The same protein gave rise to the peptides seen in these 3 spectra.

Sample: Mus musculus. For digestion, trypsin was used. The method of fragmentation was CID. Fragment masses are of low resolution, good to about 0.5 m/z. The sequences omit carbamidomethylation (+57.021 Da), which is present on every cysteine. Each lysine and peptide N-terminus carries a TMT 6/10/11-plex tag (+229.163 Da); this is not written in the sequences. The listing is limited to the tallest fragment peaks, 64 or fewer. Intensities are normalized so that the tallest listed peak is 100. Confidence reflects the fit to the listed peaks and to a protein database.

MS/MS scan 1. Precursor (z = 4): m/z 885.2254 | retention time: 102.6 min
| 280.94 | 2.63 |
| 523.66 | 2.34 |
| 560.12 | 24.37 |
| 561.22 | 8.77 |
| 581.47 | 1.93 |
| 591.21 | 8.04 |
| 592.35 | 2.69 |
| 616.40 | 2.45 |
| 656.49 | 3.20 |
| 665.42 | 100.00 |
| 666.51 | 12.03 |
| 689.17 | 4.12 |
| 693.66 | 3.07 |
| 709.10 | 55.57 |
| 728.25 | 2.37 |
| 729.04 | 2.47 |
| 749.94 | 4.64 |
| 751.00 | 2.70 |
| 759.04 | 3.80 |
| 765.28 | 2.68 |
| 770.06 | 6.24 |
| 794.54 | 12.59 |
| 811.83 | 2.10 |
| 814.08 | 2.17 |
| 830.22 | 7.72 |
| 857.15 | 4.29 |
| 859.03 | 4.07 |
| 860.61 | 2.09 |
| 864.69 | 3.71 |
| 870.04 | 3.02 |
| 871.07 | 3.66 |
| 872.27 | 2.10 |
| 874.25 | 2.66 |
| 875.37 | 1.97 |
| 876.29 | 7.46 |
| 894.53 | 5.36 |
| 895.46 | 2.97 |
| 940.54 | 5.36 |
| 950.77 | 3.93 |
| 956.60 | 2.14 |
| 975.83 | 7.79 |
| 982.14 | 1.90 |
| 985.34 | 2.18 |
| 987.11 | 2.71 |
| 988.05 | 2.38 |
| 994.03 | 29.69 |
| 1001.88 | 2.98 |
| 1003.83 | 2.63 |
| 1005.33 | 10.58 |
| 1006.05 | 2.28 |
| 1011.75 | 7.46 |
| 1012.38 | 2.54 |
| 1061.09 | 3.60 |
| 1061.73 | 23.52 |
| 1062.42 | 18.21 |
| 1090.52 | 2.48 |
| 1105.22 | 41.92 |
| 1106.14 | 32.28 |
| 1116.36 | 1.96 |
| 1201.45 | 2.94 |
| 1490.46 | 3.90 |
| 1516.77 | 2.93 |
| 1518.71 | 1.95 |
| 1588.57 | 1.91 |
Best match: FTLPGDIDIDSIAYEELSPADKEPSK
Est. probability: 99%
Assigned peaks: 560.12 (y3), 689.17 (y4), 523.66 (y5++), 665.42 (y8++), 709.10 (y9++), 765.28 (y10++), 894.53 (y12++), 975.83 (y13++), 591.21 (b3), 1201.45 (b9), 1516.77 (b12), 794.54 (b13++), 940.54 (b15++), 1005.33 (b16++), 1061.73 (b17++), 1105.22 (b18++), 561.22 (y3 13C), 592.35 (b3 13C)

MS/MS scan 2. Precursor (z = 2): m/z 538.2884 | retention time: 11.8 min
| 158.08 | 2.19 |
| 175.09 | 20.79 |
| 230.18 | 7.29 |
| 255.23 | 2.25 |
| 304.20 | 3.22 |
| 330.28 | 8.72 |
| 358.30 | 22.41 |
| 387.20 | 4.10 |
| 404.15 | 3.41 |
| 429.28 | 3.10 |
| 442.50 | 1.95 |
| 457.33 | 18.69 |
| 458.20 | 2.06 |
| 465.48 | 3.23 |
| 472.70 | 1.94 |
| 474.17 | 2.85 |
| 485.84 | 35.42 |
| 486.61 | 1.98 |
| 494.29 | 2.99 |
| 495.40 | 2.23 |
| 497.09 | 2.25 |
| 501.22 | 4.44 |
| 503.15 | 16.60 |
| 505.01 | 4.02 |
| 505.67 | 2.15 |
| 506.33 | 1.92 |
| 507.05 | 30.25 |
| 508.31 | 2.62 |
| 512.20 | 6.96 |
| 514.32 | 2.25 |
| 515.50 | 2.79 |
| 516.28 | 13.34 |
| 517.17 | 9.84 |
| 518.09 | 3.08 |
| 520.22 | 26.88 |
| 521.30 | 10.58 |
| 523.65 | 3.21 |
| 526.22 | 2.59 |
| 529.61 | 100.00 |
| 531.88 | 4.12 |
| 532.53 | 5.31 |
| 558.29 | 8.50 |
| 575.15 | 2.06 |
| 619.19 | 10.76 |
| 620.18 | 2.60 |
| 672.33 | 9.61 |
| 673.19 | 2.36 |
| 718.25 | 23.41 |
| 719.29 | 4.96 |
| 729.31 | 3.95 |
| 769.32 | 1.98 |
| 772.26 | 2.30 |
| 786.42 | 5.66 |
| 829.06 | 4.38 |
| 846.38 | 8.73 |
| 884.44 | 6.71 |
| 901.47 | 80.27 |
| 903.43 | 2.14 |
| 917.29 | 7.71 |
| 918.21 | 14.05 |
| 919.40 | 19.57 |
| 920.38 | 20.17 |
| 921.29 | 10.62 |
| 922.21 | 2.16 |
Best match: QVTNGGDR
Est. probability: 99%
Assigned peaks: 175.09 (y1), 404.15 (y4), 619.19 (y6), 718.25 (y7), 358.30 (b1), 457.33 (b2), 558.29 (b3), 672.33 (b4), 729.31 (b5), 786.42 (b6), 901.47 (b7), 158.08 (y1-NH3), 387.20 (y4-NH3), 501.22 (y5-NH3), 769.32 (b6-NH3), 884.44 (b7-NH3), 330.28 (a1), 429.28 (a2), 529.61 (precursor-H2O++), 458.20 (b2 13C), 620.18 (y6 13C), 673.19 (b4 13C), 719.29 (y7 13C)

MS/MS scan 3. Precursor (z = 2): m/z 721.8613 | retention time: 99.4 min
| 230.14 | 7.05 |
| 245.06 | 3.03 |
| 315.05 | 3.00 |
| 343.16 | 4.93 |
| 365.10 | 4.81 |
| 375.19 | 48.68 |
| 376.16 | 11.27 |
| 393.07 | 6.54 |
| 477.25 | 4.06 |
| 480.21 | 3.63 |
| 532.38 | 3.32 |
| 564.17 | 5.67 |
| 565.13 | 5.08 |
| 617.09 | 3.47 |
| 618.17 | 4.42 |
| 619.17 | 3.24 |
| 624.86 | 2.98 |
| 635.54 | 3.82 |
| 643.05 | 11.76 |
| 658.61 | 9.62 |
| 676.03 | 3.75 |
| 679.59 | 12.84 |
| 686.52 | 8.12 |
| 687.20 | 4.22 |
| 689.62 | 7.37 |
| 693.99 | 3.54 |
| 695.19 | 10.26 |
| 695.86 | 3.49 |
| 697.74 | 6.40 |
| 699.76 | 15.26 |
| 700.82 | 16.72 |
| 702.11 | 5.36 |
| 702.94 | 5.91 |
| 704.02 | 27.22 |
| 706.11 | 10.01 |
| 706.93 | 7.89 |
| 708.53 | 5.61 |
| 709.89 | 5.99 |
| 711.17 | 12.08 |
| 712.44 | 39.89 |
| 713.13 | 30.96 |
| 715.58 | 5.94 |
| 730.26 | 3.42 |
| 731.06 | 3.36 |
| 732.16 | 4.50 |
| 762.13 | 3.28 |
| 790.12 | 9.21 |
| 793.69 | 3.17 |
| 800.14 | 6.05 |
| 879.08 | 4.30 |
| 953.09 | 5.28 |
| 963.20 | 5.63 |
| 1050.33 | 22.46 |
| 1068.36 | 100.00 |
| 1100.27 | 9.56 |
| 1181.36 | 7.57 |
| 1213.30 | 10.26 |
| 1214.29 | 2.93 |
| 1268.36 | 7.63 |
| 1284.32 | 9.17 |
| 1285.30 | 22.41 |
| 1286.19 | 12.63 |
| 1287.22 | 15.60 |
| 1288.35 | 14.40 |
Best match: YSYFYDLSR
Est. probability: 99%
Assigned peaks: 375.19 (y3), 800.14 (y6), 963.20 (y7), 1050.33 (y8), 393.07 (b1), 480.21 (b2), 643.05 (b3), 790.12 (b4), 1068.36 (b6), 1181.36 (b7), 1268.36 (b8), 245.06 (y2-NH3), 365.10 (a1), 712.44 (precursor-H2O++), 376.16 (y3 13C)

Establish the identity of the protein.
Neuroblastoma amplified sequence (Nbas, E9Q411).